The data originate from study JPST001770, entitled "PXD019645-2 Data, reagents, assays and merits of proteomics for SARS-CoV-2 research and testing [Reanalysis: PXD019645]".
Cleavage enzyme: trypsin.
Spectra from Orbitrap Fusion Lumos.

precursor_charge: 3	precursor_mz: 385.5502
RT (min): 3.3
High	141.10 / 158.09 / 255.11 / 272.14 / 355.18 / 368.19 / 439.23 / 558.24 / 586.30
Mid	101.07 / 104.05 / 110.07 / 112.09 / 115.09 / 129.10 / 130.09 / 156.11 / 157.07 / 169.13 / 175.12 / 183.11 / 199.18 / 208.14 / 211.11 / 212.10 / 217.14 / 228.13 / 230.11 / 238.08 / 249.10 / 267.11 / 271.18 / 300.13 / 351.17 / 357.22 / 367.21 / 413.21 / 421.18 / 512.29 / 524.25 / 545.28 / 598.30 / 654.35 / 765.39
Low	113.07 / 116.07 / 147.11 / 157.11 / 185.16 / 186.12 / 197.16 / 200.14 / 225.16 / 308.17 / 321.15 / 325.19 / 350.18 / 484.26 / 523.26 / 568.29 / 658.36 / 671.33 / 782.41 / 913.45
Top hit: KLMQLQHEK
Estimated probability: 90%
Runners-up: -
Formula: C50H87N15O14S
Monoisotopic mass: 1153.6278 Da
Precursor error: +0.9 ppm
Share of listed intensity explained: 15%
Cleavages seen: 5 of 8
Observed mass: 1153.629 Da
Order not fixed by the main ion series: K1-L2, L5-Q6, H7-E8
Ion assignments: 101.07 imm. Q; 104.05 imm. M; 110.07 imm. H; 129.10 y1-H2O; 130.09 y1-NH3; 147.11 y1; 225.16 b2-NH3; 413.21 y3; 484.26 b4-NH3; 523.26 y4-H2O; 524.25 y4-NH3; 654.35 y5; 765.39 y6-NH3; 782.41 y6; 913.45 y7